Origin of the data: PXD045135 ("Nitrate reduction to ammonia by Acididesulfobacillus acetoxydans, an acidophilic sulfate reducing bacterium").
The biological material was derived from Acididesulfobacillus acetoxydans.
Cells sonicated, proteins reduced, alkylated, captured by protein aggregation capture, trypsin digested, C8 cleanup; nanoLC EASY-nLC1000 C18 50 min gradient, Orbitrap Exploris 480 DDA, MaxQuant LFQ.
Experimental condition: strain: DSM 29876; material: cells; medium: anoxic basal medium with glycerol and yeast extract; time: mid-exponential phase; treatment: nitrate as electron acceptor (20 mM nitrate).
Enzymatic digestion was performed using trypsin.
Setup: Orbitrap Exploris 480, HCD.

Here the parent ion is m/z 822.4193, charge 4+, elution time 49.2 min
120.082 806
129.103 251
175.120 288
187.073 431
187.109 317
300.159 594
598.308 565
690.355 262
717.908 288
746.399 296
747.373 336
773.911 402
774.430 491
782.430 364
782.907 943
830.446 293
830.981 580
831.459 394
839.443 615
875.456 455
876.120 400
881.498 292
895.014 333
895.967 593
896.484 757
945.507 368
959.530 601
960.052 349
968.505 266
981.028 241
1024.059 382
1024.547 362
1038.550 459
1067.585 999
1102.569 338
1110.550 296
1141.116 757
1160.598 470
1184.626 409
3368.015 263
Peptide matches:
1. DALFTDPEEAAEFVRATGVDSLAVAIGTAHGR: 0.60
Measured neutral mass: 3285.648 Da
Fragment matches:
Imm-F 120.082
y1 175.120
b2 187.073
b3 300.159
y6 598.308
y8 782.430
y26+++ 875.456
y9 881.498